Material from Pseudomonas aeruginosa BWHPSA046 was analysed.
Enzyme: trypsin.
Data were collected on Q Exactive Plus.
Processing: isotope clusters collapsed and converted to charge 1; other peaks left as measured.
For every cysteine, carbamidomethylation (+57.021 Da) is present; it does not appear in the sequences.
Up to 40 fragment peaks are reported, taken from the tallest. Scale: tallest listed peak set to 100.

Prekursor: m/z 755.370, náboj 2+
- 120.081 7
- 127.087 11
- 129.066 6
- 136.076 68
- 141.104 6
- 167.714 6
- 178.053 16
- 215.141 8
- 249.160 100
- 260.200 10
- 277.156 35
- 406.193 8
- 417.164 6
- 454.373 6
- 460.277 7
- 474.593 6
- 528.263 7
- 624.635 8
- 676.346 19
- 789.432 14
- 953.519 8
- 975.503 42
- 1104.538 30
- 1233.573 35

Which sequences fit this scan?
YLEEGELSEAEIK
Chance of being right: 99%
Also possible: n/a

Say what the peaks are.
249.160,a(2)
136.076,imm. Y
975.503,y(9)
1233.573,y(11)
277.156,b(2)
1104.538,y(10)
676.346,y(6)
789.432,y(7)
260.200,y(2)
406.193,b(3)
460.277,y(4)
417.164,SEAE internal

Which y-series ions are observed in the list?
y2, y4, y6, y7, y9, y10 and y11.

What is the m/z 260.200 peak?
The identity of the m/z 260.200 peak is y(2): the last 2 residues (IK), charge 1+.

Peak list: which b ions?
b2 and b3.

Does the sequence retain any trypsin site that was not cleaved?
Zero.